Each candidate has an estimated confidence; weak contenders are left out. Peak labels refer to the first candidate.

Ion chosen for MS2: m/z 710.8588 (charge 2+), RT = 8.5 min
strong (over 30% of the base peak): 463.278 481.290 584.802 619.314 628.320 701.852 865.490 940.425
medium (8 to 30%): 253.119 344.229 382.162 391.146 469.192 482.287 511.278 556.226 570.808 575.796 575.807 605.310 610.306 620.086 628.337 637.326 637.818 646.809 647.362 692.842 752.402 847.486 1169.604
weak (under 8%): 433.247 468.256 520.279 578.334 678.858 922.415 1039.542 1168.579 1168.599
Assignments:
- 253.12: y(2)
- 344.23: b(3)
- 382.16: y(3)
- 391.15: internal-SSES
- 433.25: b(8) 2+
- 463.28: b(4)-H2O
- 468.26: b(9)-NH3 2+
- 469.19: y(4)
- 481.29: b(4)
- 511.28: b(10)-H2O 2+
- 520.28: b(10) 2+
- 556.23: y(5)
- 575.80: b(11)-H2O 2+
- 578.33: b(5)
- 584.80: b(11) 2+
- 619.31: b(12)-H2O 2+
- 628.32: b(12) 2+
- 646.81: y(12) 2+
- 647.36: b(6)-H2O
- 701.85: prec-H2O 2+
- 752.40: b(7)
- 847.49: b(8)-H2O
- 865.49: b(8)
- 922.42: y(9)-H2O
- 940.43: y(9)
- 1039.54: b(10)
- 1168.60: b(11)
Best candidate: KSKHPSSISSESF, 99%
PTMs: none; Calculated mass: 1419.6994 Da; Intensity explained: 83%; Backbone bonds with an ion: 10 of 12; Protein match: Seminal vesicle secretory protein 5 (Svs5, P30933); Protein positions: 67-79; Neutral mass: 1419.703 Da; Order taken from the database: S2-K3

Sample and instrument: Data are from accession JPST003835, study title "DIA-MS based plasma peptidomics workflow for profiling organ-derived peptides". Organism of origin: Mus musculus. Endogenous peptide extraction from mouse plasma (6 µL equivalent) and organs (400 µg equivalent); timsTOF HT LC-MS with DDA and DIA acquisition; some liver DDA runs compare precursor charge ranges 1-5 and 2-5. The sample: material: muscle; extract: endogenous peptide extract. The spectra come from peptides that were not subjected to protease digestion. MS/MS acquired on timsTOF HT.